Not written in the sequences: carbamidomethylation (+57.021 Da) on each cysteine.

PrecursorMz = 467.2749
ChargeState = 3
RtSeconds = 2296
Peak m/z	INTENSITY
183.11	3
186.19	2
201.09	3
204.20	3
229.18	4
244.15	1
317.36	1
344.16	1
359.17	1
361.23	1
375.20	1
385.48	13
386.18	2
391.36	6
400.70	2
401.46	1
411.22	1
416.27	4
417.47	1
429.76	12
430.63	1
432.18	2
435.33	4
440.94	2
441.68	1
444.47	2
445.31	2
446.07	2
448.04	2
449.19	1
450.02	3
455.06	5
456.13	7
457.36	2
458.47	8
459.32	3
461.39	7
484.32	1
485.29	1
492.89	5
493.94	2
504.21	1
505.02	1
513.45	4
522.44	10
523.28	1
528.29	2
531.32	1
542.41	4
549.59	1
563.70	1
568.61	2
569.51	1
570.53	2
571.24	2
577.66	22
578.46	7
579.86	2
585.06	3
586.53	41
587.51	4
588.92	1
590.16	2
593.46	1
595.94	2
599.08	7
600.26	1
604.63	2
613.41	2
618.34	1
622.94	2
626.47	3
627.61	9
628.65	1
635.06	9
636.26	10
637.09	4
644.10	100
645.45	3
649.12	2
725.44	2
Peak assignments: 204.20 -> y2 | 416.27 -> y4 | 522.44 -> y9++ | 586.53 -> y10++ | 644.10 -> y11++ | 429.76 -> y11+++ | 229.18 -> b2 | 435.33 -> b7++ | 492.89 -> b8++ | 542.41 -> b9++ | 627.61 -> b11++ | 385.48 -> y10-H2O+++ | 635.06 -> y11-H2O++ | 201.09 -> a2 | 577.66 -> y10-H2O++ or y10-NH3++
Peptide candidates:
* IDQDKIRDVIGK, 0.99
Error: +14.1 ppm
Backbone bonds with an ion: 8 of 11
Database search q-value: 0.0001
Neutral mass: 1398.803 Da

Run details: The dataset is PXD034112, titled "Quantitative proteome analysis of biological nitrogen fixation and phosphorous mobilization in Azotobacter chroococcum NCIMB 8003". Recorded for this sample: organism: Azotobacter chroococcum; strain: NCIMB 8003; material: cells. Proteins were proteolysed with trypsin. Spectra from Orbitrap Fusion, fragmentation method CID. Low-resolution MS/MS; allow 0.5 m/z on fragment masses.